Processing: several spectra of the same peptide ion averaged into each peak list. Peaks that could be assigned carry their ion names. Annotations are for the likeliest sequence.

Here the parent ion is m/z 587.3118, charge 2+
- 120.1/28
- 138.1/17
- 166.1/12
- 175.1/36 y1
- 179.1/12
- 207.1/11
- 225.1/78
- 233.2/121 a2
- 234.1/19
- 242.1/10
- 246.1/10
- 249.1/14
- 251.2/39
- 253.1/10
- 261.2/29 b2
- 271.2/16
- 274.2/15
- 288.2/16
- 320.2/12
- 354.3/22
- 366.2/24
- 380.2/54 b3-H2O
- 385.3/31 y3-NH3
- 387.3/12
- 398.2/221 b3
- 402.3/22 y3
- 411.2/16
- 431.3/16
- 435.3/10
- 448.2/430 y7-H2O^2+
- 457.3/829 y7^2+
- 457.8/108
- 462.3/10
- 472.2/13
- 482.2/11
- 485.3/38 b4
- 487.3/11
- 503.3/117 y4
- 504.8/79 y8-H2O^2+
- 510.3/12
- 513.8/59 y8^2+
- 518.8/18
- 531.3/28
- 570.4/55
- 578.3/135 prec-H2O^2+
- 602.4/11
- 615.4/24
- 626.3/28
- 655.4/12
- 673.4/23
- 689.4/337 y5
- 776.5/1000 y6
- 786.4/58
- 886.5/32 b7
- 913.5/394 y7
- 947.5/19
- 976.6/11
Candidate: FLHSWTNLR (confidence 99%)
Explained intensity: 82%; Bonds covered: 8 of 8; Source protein: Bifunctional heparan sulfate N-deacetylase/N-sulfotransferase 1 (Ndst1, Q02353); Protein positions: 549-557; Organism: Rattus norvegicus; Residues whose order the peaks leave open: none

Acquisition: The sample under study is from Rattus norvegicus. Fragmentation by CID. The fragment scans are low resolution (about ±0.5 m/z).